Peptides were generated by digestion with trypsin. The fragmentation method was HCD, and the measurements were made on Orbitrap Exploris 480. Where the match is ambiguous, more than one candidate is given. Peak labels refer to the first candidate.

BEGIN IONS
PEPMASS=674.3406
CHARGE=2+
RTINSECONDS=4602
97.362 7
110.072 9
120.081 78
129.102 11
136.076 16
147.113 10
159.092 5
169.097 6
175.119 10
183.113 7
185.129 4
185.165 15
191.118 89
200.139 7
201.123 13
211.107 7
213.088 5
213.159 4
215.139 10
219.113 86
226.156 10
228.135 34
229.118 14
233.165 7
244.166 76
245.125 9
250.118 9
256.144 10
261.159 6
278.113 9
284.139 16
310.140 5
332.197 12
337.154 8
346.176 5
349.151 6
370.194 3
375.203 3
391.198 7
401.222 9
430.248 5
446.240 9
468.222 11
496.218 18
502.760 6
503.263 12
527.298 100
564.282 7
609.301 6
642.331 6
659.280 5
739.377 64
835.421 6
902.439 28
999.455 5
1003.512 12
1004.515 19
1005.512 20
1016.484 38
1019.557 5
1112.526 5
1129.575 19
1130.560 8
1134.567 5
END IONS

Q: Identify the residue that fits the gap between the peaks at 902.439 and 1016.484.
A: Subtraction gives 114.045, which matches the residue mass of asparagine (N) (114.043).

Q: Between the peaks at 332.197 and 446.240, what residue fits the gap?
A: Observed difference: 114.043. Matching residue: asparagine (N). Residue mass: 114.043.

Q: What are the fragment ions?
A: 120.081: imm. F | 129.102: y1-H2O | 136.076: imm. Y | 147.113: y1 | 159.092: imm. W | 191.118: a2 | 200.139: int(LN-CO) | 213.088: int(PD) | 219.113: b2 | 226.156: y2-H2O | 228.135: int(LN) | 233.165: int(FL-CO) | 244.166: y2 | 250.118: int(NY-CO) | 256.144: int(PW-CO) | 261.159: int(FL) | 278.113: int(NY) | 284.139: int(PW) | 310.140: int(PDP) | 332.197: b3 | 370.194: y6 2+ | 375.203: int(FLN) | 391.198: int(LNY) | 430.248: y3 | 446.240: b4 | 496.218: int(PDPW) | 527.298: y4 | 609.301: b5 | 642.331: y5 | 739.377: y6 | 902.439: y7 | 999.455: y8-NH3 | 1016.484: y8 | 1129.575: y9

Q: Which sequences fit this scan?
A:
  AFLNYPDPWPK [0.99]

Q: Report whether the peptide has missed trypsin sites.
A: None.

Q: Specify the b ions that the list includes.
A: b2, b3, b4 and b5.